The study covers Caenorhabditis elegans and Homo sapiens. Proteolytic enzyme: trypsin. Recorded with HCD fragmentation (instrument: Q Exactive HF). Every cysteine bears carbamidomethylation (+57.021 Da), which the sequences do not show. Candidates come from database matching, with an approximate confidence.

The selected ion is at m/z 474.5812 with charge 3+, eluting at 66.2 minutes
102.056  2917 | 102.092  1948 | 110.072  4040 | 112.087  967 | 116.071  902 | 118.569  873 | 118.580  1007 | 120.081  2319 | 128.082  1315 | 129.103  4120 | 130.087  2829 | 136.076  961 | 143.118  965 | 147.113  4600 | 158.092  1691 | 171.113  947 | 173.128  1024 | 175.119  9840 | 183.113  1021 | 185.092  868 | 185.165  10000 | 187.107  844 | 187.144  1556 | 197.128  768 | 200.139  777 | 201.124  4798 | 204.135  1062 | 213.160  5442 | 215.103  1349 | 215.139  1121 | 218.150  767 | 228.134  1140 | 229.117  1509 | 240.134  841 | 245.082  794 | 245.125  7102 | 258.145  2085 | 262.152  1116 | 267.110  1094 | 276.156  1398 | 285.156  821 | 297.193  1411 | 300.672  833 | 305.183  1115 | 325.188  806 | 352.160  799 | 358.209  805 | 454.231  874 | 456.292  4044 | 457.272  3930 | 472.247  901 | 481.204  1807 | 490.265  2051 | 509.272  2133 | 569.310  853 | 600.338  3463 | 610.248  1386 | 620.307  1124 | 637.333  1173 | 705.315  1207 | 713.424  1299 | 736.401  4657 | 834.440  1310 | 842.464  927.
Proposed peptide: VEDVHELPGGIEK [confident, 99%]
Explained intensity: 32%
Backbone bonds with an ion: 7 of 12
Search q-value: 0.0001
Labelled peaks: 147.113 [y1] | 276.156 [y2] | 600.338 [y6] | 300.672 [y6^2] | 713.424 [y7] | 842.464 [y8] | 490.265 [y9^2] | 229.117 [b2] | 129.103 [y1-18] | 130.087 [y1-17] | 258.145 [y2-18] | 201.124 [a2] | 228.134 [internal GGI] | 325.188 [internal LPGG] | 352.160 [internal DVH] | 454.231 [internal PGGIE] | 481.204 [internal EDVH] | 102.056 [imm. E] | 110.072 [imm. H]
Likely interfering peptide: VIVQGFTGK, 2+, precursor 474.78. Ions: 204.135 [y2] | 213.160 [b2] | 305.183 [y3] | 509.272 [y5] | 637.333 [y6] | 736.401 [y7]